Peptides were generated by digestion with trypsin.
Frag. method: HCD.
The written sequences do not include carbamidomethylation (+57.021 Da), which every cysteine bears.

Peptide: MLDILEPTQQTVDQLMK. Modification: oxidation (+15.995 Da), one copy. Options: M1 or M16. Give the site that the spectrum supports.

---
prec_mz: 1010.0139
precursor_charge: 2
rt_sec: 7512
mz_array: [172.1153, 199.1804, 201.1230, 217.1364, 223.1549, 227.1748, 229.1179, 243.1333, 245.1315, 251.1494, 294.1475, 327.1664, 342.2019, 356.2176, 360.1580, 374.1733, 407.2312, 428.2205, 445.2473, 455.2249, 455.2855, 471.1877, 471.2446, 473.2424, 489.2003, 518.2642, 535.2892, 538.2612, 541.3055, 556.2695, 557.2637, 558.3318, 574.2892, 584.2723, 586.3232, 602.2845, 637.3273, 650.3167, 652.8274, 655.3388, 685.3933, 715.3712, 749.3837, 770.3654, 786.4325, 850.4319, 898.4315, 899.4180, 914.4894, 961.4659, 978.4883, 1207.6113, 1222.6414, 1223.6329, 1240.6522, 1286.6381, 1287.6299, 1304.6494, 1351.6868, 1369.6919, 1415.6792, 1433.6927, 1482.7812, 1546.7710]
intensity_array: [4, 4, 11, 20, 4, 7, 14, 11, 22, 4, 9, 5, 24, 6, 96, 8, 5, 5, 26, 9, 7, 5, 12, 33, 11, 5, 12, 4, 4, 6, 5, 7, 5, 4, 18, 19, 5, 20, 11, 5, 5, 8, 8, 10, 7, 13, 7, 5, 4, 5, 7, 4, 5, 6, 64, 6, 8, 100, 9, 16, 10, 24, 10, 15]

Agreement with b3 at 360.1580, y11 at 1304.6494 and y12 at 1433.6927 is found for M16 but not for M1. M16 is the modified position, so the peptide reads MLDILEPTQQTVDQLM(ox)K.

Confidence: high
Ion assignments: 294.1475 y2, 407.2312 y3, 535.2892 y4, 650.3167 y5, 749.3837 y6, 850.4319 y7, 978.4883 y8, 1304.6494 y11, 652.8274 y11^2+, 1433.6927 y12, 1546.7710 y13, 245.1315 b2, 360.1580 b3, 473.2424 b4, 586.3232 b5, 715.3712 b6, 1369.6919 b12, 518.2642 y4-NH3, 786.4325 y7-CH4SO, 914.4894 y8-CH4SO, 961.4659 y8-NH3, 1240.6522 y11-CH4SO, 1286.6381 y11-H2O, 1287.6299 y11-NH3, 1415.6792 y12-H2O, 1482.7812 y13-CH4SO, 1351.6868 b12-H2O, 217.1364 a2, 445.2473 a4, 558.3318 a5, 199.1804 int. IL-CO, 201.1230 int. TV, 227.1748 int. IL, 229.1179 int. LD, 243.1333 int. LE, 327.1664 int. PTQ, 342.2019 int. LDI, 356.2176 int. ILE, 455.2249 int. PTQQ, 455.2855 int. LDIL, 471.2446 int. DILE, 556.2695 int. PTQQT, 655.3388 int. PTQQTV